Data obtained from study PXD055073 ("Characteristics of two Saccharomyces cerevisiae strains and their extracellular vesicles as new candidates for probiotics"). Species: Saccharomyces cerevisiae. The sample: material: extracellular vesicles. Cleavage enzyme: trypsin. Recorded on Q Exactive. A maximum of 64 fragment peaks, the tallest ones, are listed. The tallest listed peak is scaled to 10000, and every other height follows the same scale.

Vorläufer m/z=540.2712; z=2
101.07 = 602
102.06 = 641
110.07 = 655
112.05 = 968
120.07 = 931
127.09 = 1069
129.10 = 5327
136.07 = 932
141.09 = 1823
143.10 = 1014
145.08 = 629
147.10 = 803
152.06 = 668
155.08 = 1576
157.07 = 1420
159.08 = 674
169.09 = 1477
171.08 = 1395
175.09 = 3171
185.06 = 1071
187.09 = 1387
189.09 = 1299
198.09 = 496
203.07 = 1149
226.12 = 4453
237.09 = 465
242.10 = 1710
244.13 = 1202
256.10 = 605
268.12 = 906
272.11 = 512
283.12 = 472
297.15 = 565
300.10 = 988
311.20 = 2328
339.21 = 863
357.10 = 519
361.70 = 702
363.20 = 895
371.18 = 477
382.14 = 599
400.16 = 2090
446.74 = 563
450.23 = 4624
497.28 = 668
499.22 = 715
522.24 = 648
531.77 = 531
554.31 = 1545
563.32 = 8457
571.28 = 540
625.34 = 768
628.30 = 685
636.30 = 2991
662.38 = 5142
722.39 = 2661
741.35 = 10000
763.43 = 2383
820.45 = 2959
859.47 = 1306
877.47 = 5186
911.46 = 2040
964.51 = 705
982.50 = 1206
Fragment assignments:
mz,ion
563.32,y5
877.47,y9
662.38,y6
450.23,y4
820.45,y8
763.43,y7
859.47,y9-H2O
203.07,b2
363.20,y3
499.22,b6-H2O
964.51,y10
Best hit: N(+0.98)SGGTVLSSTR
Match confidence: 98%
Also possible: none
Modifications: deamidation on N1
Elemental formula: C42H74N14O19
Mass error: +2.2 ppm
Matched intensity: 31%
Bond coverage: 8 of 10
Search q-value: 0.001
Source protein: Congo red hypersensitive protein 2 (UTR2, P32623)
Residues: 124-134
Species: Saccharomyces cerevisiae
Observed mass: 1078.528 Da